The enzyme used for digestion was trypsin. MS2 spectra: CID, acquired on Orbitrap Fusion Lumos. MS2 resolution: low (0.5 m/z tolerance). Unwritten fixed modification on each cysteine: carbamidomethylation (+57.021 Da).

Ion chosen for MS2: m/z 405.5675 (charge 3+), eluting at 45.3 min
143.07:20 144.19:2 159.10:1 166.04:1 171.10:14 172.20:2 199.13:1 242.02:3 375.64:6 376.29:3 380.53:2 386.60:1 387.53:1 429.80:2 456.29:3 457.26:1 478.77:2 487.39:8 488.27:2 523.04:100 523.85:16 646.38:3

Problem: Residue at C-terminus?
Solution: Arginine (R)

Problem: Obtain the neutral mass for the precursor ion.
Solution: (m/z − 1.00728) × 3 = 1213.681 Da.

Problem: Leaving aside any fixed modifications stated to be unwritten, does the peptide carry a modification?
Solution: Nope.

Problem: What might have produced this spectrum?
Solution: GIADVVTDLRR, probability 99%

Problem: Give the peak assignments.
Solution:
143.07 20 a2
144.19 2 unassigned
159.10 1 unassigned
166.04 1 unassigned
171.10 14 b2
172.20 2 unassigned
199.13 1 unassigned
242.02 3 b3
375.64 6 unassigned
376.29 3 unassigned
380.53 2 unassigned
386.60 1 unassigned
387.53 1 unassigned
429.80 2 y7(2+)
456.29 3 b5
457.26 1 b5 M+1
478.77 2 unassigned
487.39 8 y8(2+)
488.27 2 unassigned
523.04 100 y9(2+)
523.85 16 unassigned
646.38 3 unassigned

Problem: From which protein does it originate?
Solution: Cobalamin biosynthesis protein CbiX (L860_04685, A0A9X5LUK5), residues 171 to 181 (shared; other genes: 1).

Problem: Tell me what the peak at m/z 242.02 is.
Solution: For m/z 242.02, the assignment is b3: the first 3 residues (GIA), charge 1+.